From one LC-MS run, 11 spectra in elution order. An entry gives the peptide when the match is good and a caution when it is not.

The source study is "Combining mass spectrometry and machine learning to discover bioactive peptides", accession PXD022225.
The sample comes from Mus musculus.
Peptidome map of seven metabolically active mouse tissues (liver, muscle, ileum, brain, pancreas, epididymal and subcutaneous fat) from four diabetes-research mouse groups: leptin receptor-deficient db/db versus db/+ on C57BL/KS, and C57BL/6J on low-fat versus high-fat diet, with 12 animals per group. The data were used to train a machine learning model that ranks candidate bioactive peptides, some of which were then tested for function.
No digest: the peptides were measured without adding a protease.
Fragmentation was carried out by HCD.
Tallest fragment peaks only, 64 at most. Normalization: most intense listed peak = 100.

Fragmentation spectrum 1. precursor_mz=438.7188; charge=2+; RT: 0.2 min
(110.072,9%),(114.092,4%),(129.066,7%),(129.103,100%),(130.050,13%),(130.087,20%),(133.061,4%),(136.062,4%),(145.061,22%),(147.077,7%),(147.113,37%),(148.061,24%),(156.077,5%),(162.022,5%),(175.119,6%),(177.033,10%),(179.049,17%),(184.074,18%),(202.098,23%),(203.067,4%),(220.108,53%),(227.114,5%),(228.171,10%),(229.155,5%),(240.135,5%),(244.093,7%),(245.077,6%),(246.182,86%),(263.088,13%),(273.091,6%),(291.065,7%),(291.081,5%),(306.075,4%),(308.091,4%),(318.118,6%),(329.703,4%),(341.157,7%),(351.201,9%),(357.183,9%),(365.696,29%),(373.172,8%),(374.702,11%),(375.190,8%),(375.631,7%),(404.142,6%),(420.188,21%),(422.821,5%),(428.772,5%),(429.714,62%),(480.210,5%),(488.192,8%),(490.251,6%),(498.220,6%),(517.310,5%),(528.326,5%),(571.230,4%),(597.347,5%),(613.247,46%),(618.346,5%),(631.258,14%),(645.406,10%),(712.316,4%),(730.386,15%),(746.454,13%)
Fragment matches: none made
Suggested sequence: unknown

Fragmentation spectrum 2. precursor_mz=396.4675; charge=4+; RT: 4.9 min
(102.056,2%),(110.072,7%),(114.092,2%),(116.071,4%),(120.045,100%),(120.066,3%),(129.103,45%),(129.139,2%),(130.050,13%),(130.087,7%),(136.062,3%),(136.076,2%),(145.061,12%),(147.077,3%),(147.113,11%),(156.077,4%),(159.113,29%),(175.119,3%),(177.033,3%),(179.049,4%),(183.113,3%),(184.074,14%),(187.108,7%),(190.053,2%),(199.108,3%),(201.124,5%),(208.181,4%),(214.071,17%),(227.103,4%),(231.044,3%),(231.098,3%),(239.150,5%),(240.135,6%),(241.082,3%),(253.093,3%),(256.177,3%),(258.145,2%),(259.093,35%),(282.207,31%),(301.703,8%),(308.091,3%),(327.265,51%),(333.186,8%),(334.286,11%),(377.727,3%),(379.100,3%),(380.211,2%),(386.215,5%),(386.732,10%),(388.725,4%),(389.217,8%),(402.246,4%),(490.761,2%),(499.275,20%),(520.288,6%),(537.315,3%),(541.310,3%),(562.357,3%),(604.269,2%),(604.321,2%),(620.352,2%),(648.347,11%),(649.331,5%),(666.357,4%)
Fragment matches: none made
Suggested sequence: no peptide assigned

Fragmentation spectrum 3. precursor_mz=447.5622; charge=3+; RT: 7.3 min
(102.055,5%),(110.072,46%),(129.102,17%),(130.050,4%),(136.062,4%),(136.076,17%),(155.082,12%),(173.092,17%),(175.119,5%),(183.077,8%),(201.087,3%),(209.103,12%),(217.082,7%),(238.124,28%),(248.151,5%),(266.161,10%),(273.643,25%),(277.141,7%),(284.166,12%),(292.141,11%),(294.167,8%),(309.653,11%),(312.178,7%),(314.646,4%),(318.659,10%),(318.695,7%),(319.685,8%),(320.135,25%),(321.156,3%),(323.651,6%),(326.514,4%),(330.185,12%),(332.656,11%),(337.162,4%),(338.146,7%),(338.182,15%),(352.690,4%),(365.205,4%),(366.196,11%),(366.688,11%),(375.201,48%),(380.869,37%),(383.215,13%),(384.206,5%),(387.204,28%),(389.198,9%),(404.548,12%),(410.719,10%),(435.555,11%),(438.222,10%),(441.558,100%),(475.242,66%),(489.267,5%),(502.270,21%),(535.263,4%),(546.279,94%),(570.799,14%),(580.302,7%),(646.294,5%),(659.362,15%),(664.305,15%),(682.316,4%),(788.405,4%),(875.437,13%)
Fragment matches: 338.182 [y2], 475.242 [y3], 238.124 [y3^2], 546.279 [y4], 273.643 [y4^2], 659.362 [y5], 330.185 [y5^2], 788.405 [y6], 875.437 [y7], 438.222 [y7^2], 502.270 [y8^2], 570.799 [y9^2], 380.869 [y9^3], 404.548 [y10^3], 201.087 [b2], 338.146 [b3], 277.141 [b5^2], 682.316 [b6], 580.302 [b10^2], 321.156 [y2-NH3], 183.077 [b2-H2O], 320.135 [b3-H2O], 535.263 [b5-H2O], 664.305 [b6-H2O], 332.656 [b6-H2O^2], 389.198 [b7-H2O^2], 102.055 [a1], 173.092 [a2], 441.558 [prec-H2O^3], 209.103 [int AH], 217.082 [int SE], 266.161 [int HK], 294.167 [int HR], 365.205 [int AHR], 110.072 [H immonium], 136.076 [Y immonium]
Suggested sequence: EAHKSEIAHRY - 0.90
Modifications: none; Stretches of unproven order: none

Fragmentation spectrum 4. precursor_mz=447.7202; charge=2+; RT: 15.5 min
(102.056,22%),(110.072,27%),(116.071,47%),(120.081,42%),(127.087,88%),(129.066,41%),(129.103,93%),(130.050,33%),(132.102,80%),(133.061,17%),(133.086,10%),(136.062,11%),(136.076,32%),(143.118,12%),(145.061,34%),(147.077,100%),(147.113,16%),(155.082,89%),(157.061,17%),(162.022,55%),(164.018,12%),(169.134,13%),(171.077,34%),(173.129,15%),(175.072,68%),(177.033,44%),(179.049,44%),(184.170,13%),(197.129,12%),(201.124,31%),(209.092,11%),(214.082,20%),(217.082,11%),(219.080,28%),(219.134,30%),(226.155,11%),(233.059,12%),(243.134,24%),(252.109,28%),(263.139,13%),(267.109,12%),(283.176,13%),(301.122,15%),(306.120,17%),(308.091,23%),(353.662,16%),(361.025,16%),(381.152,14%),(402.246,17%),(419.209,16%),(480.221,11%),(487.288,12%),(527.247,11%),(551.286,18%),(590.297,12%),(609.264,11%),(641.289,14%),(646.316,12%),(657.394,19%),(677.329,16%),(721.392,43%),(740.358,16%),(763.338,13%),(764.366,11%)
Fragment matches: 132.102 [y1], 527.247 [y4], 641.289 [y5], 740.358 [y6], 419.209 [y7^2], 155.082 [b2], 763.338 [b7], 243.134 [y2-H2O], 127.087 [a2], 226.155 [a3], 381.152 [int NHE], 480.221 [int VNHE], 102.056 [E immonium], 110.072 [H immonium]
Suggested sequence: GPVNHEEL - 0.95
Modifications: none; From protein: Cyclin-dependent kinase inhibitor 1B (Cdkn1b, P46414); Stretches of unproven order: H5-E7
Further peaks fit a co-eluting peptide: SSGLKGM[+15.9949]SL (2+), giving 175.072 [b2], 219.134 [y2], 551.286 [y5], 677.329 [b7], 721.392 [y7], 764.366 [b8]

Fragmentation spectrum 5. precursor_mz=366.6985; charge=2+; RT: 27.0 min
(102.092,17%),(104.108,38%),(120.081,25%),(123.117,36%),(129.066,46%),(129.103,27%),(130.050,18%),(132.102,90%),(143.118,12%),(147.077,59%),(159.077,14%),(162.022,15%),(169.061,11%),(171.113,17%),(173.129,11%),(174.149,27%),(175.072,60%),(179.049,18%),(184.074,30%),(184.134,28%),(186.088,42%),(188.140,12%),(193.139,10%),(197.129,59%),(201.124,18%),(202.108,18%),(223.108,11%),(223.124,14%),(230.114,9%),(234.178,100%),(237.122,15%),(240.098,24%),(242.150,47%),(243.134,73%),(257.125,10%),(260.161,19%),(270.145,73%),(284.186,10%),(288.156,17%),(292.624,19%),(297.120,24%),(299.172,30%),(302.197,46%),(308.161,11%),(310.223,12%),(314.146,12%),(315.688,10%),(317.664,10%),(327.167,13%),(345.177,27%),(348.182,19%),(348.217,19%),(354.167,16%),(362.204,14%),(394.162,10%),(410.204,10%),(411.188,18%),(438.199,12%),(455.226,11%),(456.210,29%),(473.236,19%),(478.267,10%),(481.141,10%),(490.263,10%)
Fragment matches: none made
Suggested sequence: no confident match

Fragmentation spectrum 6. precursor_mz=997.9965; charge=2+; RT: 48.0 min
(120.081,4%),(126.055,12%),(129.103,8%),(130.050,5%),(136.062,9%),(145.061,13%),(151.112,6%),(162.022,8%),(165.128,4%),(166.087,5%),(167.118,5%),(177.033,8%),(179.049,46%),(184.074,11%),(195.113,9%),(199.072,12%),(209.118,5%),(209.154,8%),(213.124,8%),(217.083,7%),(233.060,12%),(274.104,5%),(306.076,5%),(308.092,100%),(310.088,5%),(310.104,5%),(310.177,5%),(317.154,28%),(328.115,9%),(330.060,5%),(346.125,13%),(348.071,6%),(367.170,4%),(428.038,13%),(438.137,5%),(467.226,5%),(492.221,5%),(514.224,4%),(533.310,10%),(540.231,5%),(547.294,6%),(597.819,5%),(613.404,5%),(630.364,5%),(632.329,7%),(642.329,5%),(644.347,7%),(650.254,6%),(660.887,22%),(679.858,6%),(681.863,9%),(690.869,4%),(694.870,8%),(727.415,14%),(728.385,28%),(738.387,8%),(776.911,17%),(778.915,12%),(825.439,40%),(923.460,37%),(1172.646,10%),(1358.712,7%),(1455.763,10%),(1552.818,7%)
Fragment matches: 923.460 [y9], 1358.712 [y13], 679.858 [y13^2], 1455.763 [y14], 728.385 [y14^2], 1552.818 [y15], 776.911 [y15^2], 825.439 [y16^2], 130.050 [b1], 217.083 [b2], 346.125 [b3], 540.231 [b5], 199.072 [b2-H2O], 328.115 [b3-H2O], 533.310 [int PPPLQ], 630.364 [int PPPPLQ]
Suggested sequence: [+42.0106]-SSEPPPPPLQPPTHQTSVG - 0.90
Modifications: acetylation on the N-terminus; From protein: Calcium-regulated heat stable protein 1 (Carhsp1, Q9CR86); Stretches of unproven order: P7-Q10, P11-G19

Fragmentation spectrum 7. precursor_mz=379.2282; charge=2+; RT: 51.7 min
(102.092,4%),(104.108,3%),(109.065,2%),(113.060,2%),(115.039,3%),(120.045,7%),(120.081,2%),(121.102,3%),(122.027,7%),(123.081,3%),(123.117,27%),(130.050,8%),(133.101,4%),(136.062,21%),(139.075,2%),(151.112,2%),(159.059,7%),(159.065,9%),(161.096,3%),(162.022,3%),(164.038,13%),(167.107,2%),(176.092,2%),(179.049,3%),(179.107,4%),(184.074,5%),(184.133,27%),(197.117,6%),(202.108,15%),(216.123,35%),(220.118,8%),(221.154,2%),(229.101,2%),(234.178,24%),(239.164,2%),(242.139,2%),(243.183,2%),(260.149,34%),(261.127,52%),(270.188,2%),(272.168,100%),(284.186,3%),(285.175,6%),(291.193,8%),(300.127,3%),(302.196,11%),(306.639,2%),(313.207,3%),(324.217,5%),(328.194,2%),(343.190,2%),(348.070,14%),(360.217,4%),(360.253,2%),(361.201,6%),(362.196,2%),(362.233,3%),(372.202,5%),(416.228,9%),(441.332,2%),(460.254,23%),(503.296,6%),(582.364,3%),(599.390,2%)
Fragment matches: none made
Suggested sequence: unidentified

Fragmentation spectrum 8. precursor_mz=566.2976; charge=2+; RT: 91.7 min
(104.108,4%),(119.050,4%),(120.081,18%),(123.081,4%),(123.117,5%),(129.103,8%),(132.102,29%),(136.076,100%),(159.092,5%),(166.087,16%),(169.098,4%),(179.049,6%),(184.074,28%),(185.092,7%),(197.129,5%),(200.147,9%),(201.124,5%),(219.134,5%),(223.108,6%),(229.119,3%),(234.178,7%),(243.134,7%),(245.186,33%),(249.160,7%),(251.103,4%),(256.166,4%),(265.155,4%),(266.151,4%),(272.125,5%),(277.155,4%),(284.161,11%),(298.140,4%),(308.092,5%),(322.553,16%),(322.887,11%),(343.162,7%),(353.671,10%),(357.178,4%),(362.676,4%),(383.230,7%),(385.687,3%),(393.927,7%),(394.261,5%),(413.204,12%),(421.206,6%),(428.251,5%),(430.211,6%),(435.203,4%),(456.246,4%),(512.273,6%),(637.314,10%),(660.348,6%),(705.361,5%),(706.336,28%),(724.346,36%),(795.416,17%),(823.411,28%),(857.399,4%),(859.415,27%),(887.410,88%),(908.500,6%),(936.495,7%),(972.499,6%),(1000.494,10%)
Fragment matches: 132.102 [y1], 245.186 [y2], 357.178 [b4], 456.246 [b5], 724.346 [b7], 362.676 [b7^2], 887.410 [b8], 1000.494 [b9], 706.336 [b7-H2O], 353.671 [b7-H2O^2], 435.203 [b8-H2O^2], 428.251 [a5], 859.415 [a8], 972.499 [a9], 243.134 [int EL], 249.160 [int YL-CO], 277.155 [int YL], 136.076 [Y immonium]
Suggested sequence: GELGVHMYLL - 0.80; alternatively M[+15.9949]RYVASYLL - 0.15
The fragments do not clearly separate these candidates.

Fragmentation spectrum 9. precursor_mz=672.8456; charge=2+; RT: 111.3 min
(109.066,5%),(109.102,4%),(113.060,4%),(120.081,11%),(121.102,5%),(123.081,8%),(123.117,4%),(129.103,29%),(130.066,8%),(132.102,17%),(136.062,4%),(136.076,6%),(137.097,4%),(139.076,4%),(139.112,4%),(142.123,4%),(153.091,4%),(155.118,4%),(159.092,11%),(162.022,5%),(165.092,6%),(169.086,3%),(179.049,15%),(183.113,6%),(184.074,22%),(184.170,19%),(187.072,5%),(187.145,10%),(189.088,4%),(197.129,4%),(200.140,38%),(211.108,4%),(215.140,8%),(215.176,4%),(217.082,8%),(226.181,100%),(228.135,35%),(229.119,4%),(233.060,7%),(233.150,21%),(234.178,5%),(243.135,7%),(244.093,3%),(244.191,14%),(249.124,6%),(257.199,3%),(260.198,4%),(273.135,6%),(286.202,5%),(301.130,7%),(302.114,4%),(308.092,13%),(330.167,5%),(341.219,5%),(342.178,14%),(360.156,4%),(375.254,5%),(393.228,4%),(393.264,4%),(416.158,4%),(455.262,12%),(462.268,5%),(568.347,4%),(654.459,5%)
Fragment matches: 132.102 [y1], 233.150 [y2], 228.135 [b2], 342.178 [b3], 455.262 [b4], 568.347 [b5], 215.140 [y2-H2O], 330.167 [y3-H2O], 211.108 [b2-NH3], 200.140 [a2], 341.219 [int LNL], 416.158 [int NWD], 159.092 [W immonium]
Suggested sequence: NLNLLENWDTL - 0.95
Modifications: none; From protein: Apolipoprotein A-I (Apoa1, Q00623); Stretches of unproven order: N1-L2, E6-D9

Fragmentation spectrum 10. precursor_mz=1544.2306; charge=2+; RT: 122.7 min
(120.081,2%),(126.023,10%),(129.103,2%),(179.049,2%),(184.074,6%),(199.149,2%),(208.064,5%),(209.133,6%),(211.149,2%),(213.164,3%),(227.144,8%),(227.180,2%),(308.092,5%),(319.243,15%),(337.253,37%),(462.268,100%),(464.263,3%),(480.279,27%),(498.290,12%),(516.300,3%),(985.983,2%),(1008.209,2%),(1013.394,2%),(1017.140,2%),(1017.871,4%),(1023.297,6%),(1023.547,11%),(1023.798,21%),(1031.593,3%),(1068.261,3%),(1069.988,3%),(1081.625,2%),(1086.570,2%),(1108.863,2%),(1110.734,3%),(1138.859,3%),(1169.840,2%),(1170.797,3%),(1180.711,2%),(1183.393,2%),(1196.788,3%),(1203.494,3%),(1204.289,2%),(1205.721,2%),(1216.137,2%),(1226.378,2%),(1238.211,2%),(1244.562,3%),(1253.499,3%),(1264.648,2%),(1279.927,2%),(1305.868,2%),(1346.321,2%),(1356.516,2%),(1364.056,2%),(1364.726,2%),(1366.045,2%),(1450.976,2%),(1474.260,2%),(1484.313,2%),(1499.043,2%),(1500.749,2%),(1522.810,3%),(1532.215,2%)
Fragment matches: none made
Suggested sequence: no peptide assigned

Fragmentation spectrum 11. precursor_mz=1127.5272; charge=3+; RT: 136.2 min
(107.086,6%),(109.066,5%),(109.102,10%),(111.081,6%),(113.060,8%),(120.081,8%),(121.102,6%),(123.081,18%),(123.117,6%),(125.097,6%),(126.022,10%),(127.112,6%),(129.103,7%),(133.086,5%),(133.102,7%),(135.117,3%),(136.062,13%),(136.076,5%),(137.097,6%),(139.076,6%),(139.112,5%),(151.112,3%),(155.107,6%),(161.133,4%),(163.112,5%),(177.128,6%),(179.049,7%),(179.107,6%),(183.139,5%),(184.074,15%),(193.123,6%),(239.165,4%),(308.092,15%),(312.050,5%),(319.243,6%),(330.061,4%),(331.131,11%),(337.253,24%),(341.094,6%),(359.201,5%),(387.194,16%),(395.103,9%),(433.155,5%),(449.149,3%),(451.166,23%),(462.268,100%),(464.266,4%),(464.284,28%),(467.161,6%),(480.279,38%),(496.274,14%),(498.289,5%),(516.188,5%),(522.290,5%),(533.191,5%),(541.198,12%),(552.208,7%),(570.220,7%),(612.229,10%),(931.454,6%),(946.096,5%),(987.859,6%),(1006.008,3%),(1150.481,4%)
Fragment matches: none made
Suggested sequence: no reliable match